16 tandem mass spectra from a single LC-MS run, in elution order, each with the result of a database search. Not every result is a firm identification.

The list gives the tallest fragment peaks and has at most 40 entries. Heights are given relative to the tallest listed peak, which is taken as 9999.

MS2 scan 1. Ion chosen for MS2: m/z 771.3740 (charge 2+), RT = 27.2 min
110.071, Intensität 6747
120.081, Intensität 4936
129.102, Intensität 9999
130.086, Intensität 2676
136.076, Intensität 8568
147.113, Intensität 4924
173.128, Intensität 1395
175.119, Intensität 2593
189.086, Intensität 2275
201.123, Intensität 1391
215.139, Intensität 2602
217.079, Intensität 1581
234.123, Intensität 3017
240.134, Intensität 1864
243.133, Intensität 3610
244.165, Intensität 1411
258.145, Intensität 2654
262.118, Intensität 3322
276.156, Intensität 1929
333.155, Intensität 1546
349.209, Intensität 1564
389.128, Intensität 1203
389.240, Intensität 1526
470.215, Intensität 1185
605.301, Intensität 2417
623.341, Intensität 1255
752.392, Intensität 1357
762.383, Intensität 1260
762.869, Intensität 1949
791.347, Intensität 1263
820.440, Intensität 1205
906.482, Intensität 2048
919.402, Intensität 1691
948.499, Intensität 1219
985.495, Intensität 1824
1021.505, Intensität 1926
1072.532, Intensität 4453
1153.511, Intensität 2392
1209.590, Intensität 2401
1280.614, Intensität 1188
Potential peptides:
1) NFAHSSFQYALEK	secure, 99%
Formula: C71H100N18O21
Theoretical neutral mass: 1540.7310 Da
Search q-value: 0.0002
Neutral mass: 1540.733 Da
Annotated peaks:
* 110.071 = imm. H
* 120.081 = imm. F
* 129.102 = y1-H2O
* 130.086 = y1-NH3
* 136.076 = imm. Y
* 147.113 = y1
* 215.139 = int(LE-CO)
* 234.123 = a2
* 243.133 = int(LE)
* 258.145 = y2-H2O
* 262.118 = b2
* 276.156 = y2
* 333.155 = b3
* 389.240 = y3
* 470.215 = b4
* 605.301 = y10++
* 623.341 = y5
* 762.869 = prec-NH3++
* 791.347 = b7
* 919.402 = b8
* 985.495 = y8
* 1072.532 = y9
* 1153.511 = b10
* 1209.590 = y10
* 1280.614 = y11

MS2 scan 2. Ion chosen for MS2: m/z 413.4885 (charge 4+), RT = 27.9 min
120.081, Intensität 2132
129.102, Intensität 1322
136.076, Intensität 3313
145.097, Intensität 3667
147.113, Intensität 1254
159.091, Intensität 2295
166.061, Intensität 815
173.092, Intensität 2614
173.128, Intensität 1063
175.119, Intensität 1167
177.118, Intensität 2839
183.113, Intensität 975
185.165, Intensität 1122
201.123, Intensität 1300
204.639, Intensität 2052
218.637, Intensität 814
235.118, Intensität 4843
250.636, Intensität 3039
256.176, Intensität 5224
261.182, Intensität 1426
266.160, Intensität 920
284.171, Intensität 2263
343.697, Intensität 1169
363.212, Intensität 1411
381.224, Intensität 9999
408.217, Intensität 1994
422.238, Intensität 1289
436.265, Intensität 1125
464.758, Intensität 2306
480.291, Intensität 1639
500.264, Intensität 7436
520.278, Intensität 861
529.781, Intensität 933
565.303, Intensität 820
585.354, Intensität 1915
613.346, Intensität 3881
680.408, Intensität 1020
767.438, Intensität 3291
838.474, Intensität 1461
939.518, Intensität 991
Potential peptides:
1) RVPM[+15.9949]IVTASSLVPHK	secure, 99%
Formula: C73H127N21O20S
Theoretical neutral mass: 1649.9287 Da
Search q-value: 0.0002
Neutral mass: 1649.925 Da
Annotated peaks:
* 120.081 = b2-NH3++
* 129.102 = y1-H2O
* 145.097 = int(TA-CO)
* 147.113 = y1
* 173.092 = int(TA)
* 173.128 = int(VT-CO)
* 177.118 = b3++
* 183.113 = int(VT-H2O)
* 201.123 = int(VT)
* 235.118 = int(PH)
* 250.636 = b4++
* 256.176 = b2
* 266.160 = y2-H2O
* 284.171 = y2
* 363.212 = y3-H2O
* 381.224 = y3
* 436.265 = b4-CH4SO
* 480.291 = y4
* 500.264 = b4
* 529.781 = b10++
* 585.354 = a5
* 613.346 = b5
* 680.408 = y6
* 767.438 = y7
* 838.474 = y8
* 939.518 = y9

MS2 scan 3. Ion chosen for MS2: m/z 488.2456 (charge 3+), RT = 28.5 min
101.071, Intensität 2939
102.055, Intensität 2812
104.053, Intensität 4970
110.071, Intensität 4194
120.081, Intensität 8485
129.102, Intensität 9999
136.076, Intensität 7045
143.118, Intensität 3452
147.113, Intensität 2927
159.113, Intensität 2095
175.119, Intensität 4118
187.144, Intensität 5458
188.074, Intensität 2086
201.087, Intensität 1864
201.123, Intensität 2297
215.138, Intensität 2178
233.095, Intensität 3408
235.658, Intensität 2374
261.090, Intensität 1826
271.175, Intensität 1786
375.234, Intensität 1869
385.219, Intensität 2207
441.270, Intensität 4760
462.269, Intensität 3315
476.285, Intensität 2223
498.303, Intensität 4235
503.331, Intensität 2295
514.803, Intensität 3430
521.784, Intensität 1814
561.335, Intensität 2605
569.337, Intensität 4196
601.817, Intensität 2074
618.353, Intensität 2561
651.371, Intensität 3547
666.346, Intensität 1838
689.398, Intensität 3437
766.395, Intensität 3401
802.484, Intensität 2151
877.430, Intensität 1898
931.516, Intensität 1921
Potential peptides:
1) MEAAEEIADKLSR	secure, 99%
Formula: C60H103N17O23S
Theoretical neutral mass: 1461.7133 Da
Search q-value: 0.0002
Neutral mass: 1461.715 Da
Annotated peaks:
* 102.055 = imm. E
* 104.053 = imm. M
* 175.119 = y1
* 233.095 = a2
* 261.090 = b2
* 375.234 = y3
* 503.331 = y4
* 521.784 = y9-H2O++
* 601.817 = y11++
* 618.353 = y5
* 666.346 = y12++
* 689.398 = y6
* 802.484 = y7
* 931.516 = y8

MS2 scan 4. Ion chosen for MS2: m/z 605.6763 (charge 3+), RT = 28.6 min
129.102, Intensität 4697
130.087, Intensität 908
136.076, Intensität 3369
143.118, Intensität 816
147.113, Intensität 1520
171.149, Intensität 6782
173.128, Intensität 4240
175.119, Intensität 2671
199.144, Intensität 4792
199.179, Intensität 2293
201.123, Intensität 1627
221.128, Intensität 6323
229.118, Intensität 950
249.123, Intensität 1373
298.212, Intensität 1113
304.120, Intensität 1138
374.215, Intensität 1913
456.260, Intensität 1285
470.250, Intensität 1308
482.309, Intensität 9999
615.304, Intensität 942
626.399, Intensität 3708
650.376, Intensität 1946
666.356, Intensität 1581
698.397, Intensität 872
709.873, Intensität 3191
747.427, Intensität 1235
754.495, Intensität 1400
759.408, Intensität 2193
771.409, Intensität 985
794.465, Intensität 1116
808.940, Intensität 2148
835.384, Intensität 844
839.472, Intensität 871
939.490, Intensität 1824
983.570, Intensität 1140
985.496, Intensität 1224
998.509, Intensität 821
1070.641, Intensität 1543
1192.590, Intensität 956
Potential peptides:
1) VVVVSSNFNDKPLIQR	secure, 99%
Formula: C81H135N23O24
Theoretical neutral mass: 1814.0050 Da
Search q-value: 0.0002
Neutral mass: 1814.007 Da
Annotated peaks:
* 171.149 = a2
* 175.119 = y1
* 199.144 = b2
* 298.212 = b3
* 626.399 = y5
* 666.356 = y11++
* 709.873 = y12++
* 754.495 = y6
* 759.408 = y13++
* 808.940 = y14++
* 983.570 = y8

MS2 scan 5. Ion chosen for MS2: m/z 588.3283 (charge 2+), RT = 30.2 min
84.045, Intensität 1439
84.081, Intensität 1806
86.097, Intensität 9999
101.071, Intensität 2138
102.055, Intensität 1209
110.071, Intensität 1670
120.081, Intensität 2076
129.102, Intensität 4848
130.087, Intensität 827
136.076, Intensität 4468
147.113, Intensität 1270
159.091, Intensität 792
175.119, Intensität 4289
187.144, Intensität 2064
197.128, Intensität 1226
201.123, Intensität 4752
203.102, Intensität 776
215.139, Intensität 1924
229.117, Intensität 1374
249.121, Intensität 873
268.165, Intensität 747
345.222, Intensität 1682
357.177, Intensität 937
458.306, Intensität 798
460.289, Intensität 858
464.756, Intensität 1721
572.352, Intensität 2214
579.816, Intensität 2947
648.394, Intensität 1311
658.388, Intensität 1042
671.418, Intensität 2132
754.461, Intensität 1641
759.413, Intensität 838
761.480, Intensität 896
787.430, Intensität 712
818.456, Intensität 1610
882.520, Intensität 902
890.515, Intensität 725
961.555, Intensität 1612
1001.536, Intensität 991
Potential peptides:
1) RM[+15.9949]IWREIR	probable, 90%
Formula: C51H86N18O12S
Theoretical neutral mass: 1174.6393 Da
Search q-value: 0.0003
Neutral mass: 1174.642 Da
Annotated peaks:
* 84.045 = imm. E-H2O
* 86.097 = imm. L/I
* 102.055 = imm. E
* 159.091 = imm. W
* 175.119 = y1
* 579.816 = prec-NH3++
* 759.413 = b5
* 1001.536 = b7
Looks chimeric with: DLQM[+15.9949]VNIGLR, 2+, precursor 587.82. Ions: b2 229.117, y3 345.222, b3 357.177, y4 458.306, y5 572.352, y6 671.418, y7 818.456

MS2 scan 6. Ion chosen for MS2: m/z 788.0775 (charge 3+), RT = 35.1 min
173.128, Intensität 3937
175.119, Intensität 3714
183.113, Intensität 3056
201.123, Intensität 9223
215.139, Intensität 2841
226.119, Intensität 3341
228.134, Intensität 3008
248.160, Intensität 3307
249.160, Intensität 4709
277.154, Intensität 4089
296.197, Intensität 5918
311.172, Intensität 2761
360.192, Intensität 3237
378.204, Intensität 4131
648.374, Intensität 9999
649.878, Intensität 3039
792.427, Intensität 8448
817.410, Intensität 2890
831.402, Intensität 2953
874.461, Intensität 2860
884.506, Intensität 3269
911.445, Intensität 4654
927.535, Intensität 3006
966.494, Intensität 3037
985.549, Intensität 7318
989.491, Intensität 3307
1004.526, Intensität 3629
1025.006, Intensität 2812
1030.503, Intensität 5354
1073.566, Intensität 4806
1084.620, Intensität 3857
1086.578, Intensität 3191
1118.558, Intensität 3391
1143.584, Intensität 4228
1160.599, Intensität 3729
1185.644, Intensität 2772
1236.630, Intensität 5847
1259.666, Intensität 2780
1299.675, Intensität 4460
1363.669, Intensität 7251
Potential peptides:
1) ISIAGVTSGNVGYLAQAM[+15.9949]HEVTK	probable, 90%
Formula: C102H168N28O34S
Theoretical neutral mass: 2361.1998 Da
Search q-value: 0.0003
Neutral mass: 2361.211 Da
Annotated peaks:
* 173.128 = a2
* 183.113 = b2-H2O
* 201.123 = b2
* 228.134 = int(AGV)
* 248.160 = y2
* 296.197 = b3-H2O
* 817.410 = y15++
* 831.402 = y7
* 911.445 = y17++
* 989.491 = y19++
* 1025.006 = y20++
* 1030.503 = y9
* 1143.584 = y10
* 1299.675 = y12-CH4SO
* 1363.669 = y12

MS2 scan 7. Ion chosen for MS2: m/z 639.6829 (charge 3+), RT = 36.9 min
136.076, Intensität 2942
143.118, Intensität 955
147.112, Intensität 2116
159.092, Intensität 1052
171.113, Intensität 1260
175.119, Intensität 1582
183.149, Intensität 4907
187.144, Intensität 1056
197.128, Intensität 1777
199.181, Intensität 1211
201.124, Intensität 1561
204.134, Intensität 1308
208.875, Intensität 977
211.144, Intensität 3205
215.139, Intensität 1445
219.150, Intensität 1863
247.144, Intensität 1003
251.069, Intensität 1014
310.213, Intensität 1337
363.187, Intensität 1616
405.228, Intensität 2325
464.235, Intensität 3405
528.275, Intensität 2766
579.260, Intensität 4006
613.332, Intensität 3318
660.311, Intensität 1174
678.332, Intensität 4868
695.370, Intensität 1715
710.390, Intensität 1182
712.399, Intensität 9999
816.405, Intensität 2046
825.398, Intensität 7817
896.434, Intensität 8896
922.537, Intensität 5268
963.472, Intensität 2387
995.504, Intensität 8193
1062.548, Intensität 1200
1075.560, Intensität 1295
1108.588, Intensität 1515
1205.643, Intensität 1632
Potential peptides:
1) ALKDANVPIVAFVDTSEK	secure, 99%
Formula: C86H141N21O28
Theoretical neutral mass: 1916.0255 Da
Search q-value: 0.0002
Neutral mass: 1916.027 Da
Annotated peaks:
* 143.118 = int(VA-CO)
* 147.112 = y1
* 171.113 = int(VA)
* 183.149 = int(PI-CO)
* 197.128 = int(VP)
* 211.144 = int(PI)
* 219.150 = int(FV-CO)
* 247.144 = int(FV)
* 310.213 = int(VPI)
* 363.187 = y3
* 405.228 = b8++
* 464.235 = y4
* 579.260 = y5
* 613.332 = b6
* 678.332 = y6
* 695.370 = b7-NH3
* 712.399 = b7
* 825.398 = y7
* 896.434 = y8
* 922.537 = b9
* 995.504 = y9
* 1108.588 = y10
* 1205.643 = y11

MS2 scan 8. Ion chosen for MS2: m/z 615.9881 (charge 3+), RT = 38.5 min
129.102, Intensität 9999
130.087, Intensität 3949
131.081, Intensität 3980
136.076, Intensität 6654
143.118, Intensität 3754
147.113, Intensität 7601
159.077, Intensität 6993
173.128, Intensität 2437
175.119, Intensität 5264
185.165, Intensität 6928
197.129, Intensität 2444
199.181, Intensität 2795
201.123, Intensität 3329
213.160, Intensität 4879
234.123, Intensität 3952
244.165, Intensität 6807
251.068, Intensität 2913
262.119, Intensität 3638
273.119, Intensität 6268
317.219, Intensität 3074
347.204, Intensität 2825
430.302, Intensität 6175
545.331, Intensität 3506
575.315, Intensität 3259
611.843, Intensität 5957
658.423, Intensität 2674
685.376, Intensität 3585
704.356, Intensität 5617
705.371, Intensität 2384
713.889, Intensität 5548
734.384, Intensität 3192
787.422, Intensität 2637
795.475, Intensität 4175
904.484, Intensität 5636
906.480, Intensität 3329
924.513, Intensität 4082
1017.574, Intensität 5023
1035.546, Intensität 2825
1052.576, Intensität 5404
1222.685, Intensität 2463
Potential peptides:
1) TGNFGFGIQEHIDLGIK	secure, 99%
Formula: C84H128N22O25
Theoretical neutral mass: 1844.9421 Da
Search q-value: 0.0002
Neutral mass: 1844.942 Da
Annotated peaks:
* 129.102 = y1-H2O
* 130.087 = y1-NH3
* 131.081 = a2
* 147.113 = y1
* 159.077 = b2
* 234.123 = int(NF-CO)
* 262.119 = int(NF)
* 273.119 = b3
* 317.219 = y3
* 430.302 = y4
* 545.331 = y5
* 611.843 = y11++
* 658.423 = y6
* 685.376 = y12++
* 705.371 = y13-NH3++
* 713.889 = y13++
* 787.422 = y14++
* 795.475 = y7
* 924.513 = y8
* 1035.546 = y9-NH3
* 1052.576 = y9
* 1222.685 = y11

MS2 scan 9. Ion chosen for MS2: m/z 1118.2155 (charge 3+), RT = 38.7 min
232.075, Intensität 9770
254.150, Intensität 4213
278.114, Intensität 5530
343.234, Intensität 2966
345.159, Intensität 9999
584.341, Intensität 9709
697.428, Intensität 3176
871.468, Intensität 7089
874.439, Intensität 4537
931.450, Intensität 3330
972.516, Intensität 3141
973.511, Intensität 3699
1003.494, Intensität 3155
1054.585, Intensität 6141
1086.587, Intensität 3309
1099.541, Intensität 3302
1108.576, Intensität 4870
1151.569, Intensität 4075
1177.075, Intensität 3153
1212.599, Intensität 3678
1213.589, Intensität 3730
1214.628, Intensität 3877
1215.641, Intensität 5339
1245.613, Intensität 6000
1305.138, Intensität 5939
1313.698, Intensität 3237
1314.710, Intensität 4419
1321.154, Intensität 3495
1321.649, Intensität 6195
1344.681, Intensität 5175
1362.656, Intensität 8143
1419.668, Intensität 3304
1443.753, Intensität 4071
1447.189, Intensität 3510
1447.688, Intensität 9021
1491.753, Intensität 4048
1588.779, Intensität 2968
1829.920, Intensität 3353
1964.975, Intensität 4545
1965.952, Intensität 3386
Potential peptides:
1) YNVSFTPNKPGEYNIHFVFNGDDIPGSPVK	probable, 90%
Formula: C155H222N38O46
Theoretical neutral mass: 3351.6200 Da
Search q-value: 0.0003
Neutral mass: 3351.625 Da
Annotated peaks:
* 278.114 = b2
* 343.234 = y3
* 584.341 = y6
* 697.428 = y7
* 931.450 = b16++
* 1151.569 = y21++
* 1213.589 = b21++
* 1245.613 = y12
* 1321.154 = y24++
* 1321.649 = y24++ isotope
* 1344.681 = y13
* 1491.753 = y14

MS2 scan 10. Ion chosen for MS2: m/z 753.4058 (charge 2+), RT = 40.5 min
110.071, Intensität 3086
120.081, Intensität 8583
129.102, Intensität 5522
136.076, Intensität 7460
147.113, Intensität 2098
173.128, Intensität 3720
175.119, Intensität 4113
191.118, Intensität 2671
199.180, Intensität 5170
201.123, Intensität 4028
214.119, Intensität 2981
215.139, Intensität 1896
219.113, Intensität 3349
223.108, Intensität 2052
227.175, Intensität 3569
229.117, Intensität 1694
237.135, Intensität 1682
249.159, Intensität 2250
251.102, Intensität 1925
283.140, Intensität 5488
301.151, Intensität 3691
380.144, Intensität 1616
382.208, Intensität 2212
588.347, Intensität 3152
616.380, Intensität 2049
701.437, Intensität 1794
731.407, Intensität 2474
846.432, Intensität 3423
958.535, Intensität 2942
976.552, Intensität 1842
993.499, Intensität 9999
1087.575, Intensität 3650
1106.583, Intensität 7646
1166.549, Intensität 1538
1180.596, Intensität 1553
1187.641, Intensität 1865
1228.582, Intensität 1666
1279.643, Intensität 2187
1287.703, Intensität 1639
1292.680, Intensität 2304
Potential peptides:
1) FASLEEQLAQITR	probable, 90%
Formula: C66H108N18O22
Theoretical neutral mass: 1504.7886 Da
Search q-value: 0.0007
Neutral mass: 1504.797 Da
Annotated peaks:
* 120.081 = imm. F
* 175.119 = y1
* 191.118 = a2
* 219.113 = b2
* 588.347 = y5
* 701.437 = y6
* 958.535 = y8
* 1087.575 = y9
* 1287.703 = y11

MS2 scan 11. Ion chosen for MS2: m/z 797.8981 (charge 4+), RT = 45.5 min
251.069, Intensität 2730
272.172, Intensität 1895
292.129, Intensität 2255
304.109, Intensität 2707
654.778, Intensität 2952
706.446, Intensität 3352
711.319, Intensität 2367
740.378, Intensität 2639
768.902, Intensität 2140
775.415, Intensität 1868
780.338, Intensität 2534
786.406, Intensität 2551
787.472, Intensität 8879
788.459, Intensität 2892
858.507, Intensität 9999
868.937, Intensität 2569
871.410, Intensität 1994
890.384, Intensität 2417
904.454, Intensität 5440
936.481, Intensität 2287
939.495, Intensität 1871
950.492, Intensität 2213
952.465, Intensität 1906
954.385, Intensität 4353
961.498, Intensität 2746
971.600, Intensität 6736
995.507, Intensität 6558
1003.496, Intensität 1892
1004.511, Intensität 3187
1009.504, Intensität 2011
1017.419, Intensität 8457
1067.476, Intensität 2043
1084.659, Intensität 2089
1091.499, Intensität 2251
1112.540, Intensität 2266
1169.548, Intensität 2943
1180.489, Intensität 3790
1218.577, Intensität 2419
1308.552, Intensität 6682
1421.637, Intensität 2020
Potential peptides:
1) VPDEISFEQAATSM[+15.9949]IQGLTAHYLVHTTGR	uncertain, 45%
2) IRAETIAAEDILHDMGAISIISSDSQAM[+15.9949]GR picked at isotope +1	outside chance, 20%
Another sequence also explains some of the peaks.
Neutral mass: 3187.563 Da
Annotated peaks (best match):
* 768.902 = y14-NH3++
* 1169.548 = b11-H2O
Looks chimeric with: SEFTDHASAAYQILAGNLATAIK, 3+, precursor 798.08. Ions: y8 787.472, y9 858.507, b11 1180.489, b12 1308.552, b13 1421.637

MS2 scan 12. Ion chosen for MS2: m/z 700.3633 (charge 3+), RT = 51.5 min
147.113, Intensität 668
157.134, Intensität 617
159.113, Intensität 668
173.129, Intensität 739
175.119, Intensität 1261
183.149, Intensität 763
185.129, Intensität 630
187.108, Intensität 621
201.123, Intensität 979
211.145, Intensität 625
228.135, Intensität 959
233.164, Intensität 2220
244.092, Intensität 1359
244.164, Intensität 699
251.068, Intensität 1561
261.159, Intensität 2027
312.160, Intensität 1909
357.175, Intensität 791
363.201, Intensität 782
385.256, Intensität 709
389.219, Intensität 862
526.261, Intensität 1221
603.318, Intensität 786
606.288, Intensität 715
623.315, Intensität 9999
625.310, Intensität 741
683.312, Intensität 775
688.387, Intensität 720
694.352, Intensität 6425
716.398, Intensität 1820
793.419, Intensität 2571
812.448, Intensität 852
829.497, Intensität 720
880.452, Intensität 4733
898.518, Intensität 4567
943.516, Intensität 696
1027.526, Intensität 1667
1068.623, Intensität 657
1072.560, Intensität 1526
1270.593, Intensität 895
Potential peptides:
1) IFVENLLNEFSVAPYSTR	secure, 99%
Formula: C97H147N23O29
Theoretical neutral mass: 2098.0735 Da
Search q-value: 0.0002
Neutral mass: 2098.068 Da
Annotated peaks:
* 159.113 = int(SV-CO)
* 175.119 = y1
* 187.108 = int(SV)
* 228.135 = int(NL)
* 233.164 = a2
* 244.092 = int(EN)
* 261.159 = b2
* 312.160 = y5++
* 357.175 = int(ENL)
* 363.201 = y3
* 526.261 = y4
* 603.318 = b5
* 606.288 = y5-NH3
* 623.315 = y5
* 694.352 = y6
* 716.398 = b6
* 793.419 = y7
* 812.448 = b7-NH3
* 829.497 = b7
* 880.452 = y8
* 943.516 = b8
* 1027.526 = y9
* 1072.560 = b9
* 1270.593 = y11

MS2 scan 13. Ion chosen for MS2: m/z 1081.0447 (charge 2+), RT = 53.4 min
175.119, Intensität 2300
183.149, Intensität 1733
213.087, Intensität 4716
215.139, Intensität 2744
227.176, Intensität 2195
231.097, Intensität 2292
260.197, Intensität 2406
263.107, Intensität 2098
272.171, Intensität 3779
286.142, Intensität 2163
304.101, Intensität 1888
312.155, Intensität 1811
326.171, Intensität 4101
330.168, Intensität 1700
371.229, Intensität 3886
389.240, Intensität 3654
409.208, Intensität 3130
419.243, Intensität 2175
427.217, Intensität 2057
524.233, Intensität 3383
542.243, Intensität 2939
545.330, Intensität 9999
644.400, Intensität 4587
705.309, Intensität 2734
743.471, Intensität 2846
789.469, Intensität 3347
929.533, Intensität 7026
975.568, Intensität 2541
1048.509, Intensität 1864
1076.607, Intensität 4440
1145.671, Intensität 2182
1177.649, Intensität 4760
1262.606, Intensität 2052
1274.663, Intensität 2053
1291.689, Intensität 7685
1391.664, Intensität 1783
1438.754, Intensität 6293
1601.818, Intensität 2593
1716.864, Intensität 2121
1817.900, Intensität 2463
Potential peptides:
1) ETLTDYFNTFGEVVGVEIK	probable, 90%
Formula: C99H149N21O33
Theoretical neutral mass: 2160.0627 Da
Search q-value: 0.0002
Neutral mass: 2160.075 Da
Annotated peaks:
* 213.087 = b2-H2O
* 215.139 = int(TL)
* 231.097 = b2
* 260.197 = y2
* 286.142 = int(GEV)
* 312.155 = int(LTD-H2O)
* 326.171 = b3-H2O
* 330.168 = int(LTD)
* 371.229 = y3-H2O
* 389.240 = y3
* 427.217 = b4-H2O
* 542.243 = b5-H2O
* 545.330 = y5
* 644.400 = y6
* 705.309 = b6-H2O
* 743.471 = y7
* 929.533 = y9
* 1076.607 = y10
* 1177.649 = y11
* 1274.663 = y12-NH3
* 1291.689 = y12
* 1438.754 = y13
* 1601.818 = y14
* 1716.864 = y15
* 1817.900 = y16

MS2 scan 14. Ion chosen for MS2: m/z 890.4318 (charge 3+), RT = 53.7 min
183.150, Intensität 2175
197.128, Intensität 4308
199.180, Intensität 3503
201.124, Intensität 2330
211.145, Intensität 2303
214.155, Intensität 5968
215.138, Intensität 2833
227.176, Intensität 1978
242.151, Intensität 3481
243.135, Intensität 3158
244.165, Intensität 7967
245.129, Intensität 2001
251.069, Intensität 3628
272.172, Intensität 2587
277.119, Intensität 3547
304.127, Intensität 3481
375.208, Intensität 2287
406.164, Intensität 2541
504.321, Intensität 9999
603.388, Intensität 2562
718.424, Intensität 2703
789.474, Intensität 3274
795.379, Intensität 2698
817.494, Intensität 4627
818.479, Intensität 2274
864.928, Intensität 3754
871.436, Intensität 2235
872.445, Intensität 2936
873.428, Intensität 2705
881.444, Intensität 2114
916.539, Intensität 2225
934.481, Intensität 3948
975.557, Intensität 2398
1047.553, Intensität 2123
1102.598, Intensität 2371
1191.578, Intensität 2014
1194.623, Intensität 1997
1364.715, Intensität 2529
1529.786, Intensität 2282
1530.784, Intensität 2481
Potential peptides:
1) QIFEEFFPDQGHFIPYLWMPK	probable, 90%
Formula: C132H177N27O31S
Theoretical neutral mass: 2668.2825 Da
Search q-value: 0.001
Neutral mass: 2668.274 Da
Annotated peaks:
* 214.155 = a2
* 242.151 = b2
* 244.165 = y2
* 375.208 = y3
* 864.928 = y14++
* 934.481 = y7
* 1047.553 = y8
* 1194.623 = y9

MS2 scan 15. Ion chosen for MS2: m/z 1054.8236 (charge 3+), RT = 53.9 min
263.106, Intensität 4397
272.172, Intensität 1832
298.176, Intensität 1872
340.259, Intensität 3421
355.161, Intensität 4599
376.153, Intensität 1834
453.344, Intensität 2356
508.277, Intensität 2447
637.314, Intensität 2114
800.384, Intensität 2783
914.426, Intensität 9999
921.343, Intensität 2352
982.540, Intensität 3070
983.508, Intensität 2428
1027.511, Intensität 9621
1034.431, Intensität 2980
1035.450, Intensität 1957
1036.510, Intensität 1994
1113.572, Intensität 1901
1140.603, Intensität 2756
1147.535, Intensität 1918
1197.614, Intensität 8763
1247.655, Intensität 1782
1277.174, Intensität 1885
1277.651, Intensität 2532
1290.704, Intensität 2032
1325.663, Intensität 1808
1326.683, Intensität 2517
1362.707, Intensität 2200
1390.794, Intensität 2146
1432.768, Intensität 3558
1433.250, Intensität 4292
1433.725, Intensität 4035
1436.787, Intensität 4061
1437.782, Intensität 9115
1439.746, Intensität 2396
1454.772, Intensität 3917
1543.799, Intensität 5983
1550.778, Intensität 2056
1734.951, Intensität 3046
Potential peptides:
1) LSDEDVDM[+15.9949]LLQGFEDNQGLINYEDFVK	probable, 90%
Formula: C138H208N32O51S
Theoretical neutral mass: 3161.4387 Da
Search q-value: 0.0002
Neutral mass: 3161.449 Da
Annotated peaks:
* 376.153 = int(DM[+15.9949]L)
* 508.277 = y4
* 637.314 = y5
* 800.384 = y6
* 914.426 = y7
* 921.343 = b8
* 1027.511 = y8
* 1034.431 = b9
* 1140.603 = y9
* 1147.535 = b10
* 1197.614 = y10
* 1325.663 = y11

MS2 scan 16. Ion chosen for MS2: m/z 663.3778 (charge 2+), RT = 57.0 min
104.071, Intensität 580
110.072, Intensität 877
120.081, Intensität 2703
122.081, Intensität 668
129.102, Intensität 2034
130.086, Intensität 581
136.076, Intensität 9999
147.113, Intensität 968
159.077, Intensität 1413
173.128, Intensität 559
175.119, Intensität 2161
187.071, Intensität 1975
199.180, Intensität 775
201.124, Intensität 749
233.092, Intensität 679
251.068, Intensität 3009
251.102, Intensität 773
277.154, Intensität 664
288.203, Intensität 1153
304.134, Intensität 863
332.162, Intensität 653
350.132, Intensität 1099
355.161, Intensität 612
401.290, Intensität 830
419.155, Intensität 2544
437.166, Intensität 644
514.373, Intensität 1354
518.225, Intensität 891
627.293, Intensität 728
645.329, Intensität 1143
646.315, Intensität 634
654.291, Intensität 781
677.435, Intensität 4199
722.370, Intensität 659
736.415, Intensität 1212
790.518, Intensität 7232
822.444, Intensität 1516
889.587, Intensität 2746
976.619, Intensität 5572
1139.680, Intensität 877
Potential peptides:
1) DAYSVIYLLLR	secure, 99%
Formula: C63H100N14O17
Theoretical neutral mass: 1324.7391 Da
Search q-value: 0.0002
Neutral mass: 1324.741 Da
Annotated peaks:
* 136.076 = imm. Y
* 159.077 = a2
* 175.119 = y1
* 187.071 = b2
* 233.092 = int(YS-H2O)
* 251.102 = int(YS)
* 277.154 = int(IY)
* 288.203 = y2
* 350.132 = b3
* 401.290 = y3
* 419.155 = b4-H2O
* 437.166 = b4
* 514.373 = y4
* 518.225 = b5-H2O
* 677.435 = y5
* 790.518 = y6
* 889.587 = y7
* 976.619 = y8
* 1139.680 = y9

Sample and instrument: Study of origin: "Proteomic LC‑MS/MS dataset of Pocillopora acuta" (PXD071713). Sample from Pocillopora acuta. Sample conditions: material: whole larvae (pool of 10); time: stage 4 settler. Protein digestion was performed with trypsin. Fragment spectra were generated by HCD and measured on Q Exactive HF.